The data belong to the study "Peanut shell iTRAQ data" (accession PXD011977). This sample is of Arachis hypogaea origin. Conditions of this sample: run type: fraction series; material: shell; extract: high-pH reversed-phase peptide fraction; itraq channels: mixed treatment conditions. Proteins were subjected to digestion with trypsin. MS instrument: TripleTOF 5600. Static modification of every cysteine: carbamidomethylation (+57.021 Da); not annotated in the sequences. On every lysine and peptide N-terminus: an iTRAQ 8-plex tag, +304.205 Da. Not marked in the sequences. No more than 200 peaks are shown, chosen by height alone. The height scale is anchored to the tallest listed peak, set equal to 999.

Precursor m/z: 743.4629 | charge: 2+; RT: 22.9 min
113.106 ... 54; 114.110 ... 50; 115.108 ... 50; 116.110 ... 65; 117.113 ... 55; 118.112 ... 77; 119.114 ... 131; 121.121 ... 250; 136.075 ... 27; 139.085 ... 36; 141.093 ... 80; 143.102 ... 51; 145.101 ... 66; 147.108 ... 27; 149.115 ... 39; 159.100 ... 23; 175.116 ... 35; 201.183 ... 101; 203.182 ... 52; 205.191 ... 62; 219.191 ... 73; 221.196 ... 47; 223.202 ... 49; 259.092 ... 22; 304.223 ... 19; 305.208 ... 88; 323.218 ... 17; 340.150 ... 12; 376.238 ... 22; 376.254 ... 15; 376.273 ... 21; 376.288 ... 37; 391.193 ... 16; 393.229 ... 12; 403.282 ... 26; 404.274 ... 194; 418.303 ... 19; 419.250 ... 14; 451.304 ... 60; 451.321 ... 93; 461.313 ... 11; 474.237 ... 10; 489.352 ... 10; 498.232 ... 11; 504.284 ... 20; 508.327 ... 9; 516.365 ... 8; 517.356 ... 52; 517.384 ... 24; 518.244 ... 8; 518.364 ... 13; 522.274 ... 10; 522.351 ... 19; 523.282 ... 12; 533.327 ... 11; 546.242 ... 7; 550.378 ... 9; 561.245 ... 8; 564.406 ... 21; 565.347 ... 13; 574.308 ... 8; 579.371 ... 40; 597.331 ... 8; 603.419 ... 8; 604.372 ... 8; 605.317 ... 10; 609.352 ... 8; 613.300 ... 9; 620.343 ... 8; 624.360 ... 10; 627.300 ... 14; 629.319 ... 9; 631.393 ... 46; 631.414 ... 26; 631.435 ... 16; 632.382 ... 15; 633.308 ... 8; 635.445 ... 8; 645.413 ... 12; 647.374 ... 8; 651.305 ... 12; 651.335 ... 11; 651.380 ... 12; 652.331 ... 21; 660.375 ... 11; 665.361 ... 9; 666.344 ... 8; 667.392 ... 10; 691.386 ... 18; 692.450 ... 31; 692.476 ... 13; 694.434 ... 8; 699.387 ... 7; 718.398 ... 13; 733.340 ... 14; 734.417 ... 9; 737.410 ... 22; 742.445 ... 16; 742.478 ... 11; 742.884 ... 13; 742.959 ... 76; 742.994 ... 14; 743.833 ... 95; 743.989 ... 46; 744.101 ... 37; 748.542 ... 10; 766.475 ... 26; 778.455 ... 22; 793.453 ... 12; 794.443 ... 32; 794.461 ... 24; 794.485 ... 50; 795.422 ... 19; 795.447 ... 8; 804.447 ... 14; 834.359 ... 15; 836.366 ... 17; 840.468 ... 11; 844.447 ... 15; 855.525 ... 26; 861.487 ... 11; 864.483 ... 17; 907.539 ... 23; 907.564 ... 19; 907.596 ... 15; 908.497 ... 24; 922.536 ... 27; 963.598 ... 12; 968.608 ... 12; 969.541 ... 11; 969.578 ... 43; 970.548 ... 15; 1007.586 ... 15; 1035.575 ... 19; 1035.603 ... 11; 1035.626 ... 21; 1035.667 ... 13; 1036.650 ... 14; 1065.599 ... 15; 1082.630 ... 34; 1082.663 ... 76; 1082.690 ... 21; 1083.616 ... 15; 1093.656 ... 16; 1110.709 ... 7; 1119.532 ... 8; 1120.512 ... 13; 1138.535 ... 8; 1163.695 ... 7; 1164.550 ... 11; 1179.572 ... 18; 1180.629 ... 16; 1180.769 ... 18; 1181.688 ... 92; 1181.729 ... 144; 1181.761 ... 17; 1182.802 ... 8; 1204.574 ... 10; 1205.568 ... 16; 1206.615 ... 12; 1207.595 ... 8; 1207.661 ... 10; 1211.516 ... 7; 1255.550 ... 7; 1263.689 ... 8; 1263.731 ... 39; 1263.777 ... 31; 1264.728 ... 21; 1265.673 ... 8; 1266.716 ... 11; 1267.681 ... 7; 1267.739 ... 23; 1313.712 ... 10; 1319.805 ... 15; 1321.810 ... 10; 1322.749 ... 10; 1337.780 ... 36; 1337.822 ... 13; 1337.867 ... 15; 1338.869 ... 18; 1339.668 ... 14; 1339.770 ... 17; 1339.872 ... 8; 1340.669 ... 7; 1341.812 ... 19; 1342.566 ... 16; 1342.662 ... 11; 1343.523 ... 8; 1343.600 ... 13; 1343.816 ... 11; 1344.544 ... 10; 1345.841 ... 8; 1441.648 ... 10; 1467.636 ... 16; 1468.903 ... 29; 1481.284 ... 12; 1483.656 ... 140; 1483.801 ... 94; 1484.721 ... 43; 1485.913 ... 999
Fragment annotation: {"113.106": "reporter", "114.110": "reporter", "115.108": "reporter", "116.110": "reporter", "117.113": "reporter", "118.112": "reporter", "119.114": "reporter", "121.121": "reporter", "136.075": "imm. Y", "376.288": "a1+", "404.274": "b1+", "451.321": "y1+", "517.356": "b2+", "518.364": "b2+ 13C", "533.327": "y6-NH3++", "579.371": "y2+", "603.419": "a3+", "631.414": "b3+", "692.450": "y3+", "766.475": "a4+", "794.461": "b4+", "855.525": "y4+", "907.564": "b5+", "969.578": "y5+", "1035.626": "b6+", "1082.663": "y6+"}
Putative peptide: VINYLQK
Est. probability: 99%
Runners-up: -
PTMs: only the fixed ones; Chemical formula: C55[13C]14H116N16[15N]2O17; Calculated mass: 1484.9176 Da; Share of listed intensity explained: 24%; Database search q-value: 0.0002; Residues the ladder does not order: none